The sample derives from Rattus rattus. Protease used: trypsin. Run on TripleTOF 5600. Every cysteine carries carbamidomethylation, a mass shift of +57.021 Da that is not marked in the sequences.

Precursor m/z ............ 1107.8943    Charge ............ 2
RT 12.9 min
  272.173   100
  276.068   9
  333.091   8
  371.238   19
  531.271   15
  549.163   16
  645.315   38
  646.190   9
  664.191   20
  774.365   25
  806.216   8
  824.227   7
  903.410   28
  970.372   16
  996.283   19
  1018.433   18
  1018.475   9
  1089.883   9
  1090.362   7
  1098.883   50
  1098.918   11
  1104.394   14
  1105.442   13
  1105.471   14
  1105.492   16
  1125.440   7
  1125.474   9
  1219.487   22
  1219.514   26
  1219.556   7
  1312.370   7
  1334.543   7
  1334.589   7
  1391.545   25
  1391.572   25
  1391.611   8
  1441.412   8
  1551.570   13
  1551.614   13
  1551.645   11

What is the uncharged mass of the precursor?
First m/z − 1.00728, then × 2: 2213.774 Da.

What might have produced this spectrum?
CDGTDDCGDNSDEENCVPR
Confidence in the match: firm

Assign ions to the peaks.
y2 272.173, y3 371.238, y4 531.271, y5 645.315, y6 774.365, y7 903.410, y8 1018.433, y9 1105.471, y10 1219.487, y11 1334.543, y12 1391.545, y13 1551.570, y17++ 970.372, b2 276.068, b3 333.091, b5 549.163, b6 664.191, b7 824.227, b9 996.283, b12 1312.370, b13 1441.412, b6-H2O 646.190, b7-H2O 806.216, precursor-H2O++ 1098.883

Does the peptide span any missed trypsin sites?
No missed cleavages.

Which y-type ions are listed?
y2, y3, y4, y5, y6, y7, y8, y9, y10, y11, y12, y13 and y17.

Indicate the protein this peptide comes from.
Low-density lipoprotein receptor-related protein 2 (Lrp2, P98158, Rattus norvegicus), residues 3741 to 3759; the same sequence is also encoded elsewhere (other genes: 1).

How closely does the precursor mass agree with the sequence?
+9.4 ppm, based on a calculated m/z of 1107.8839.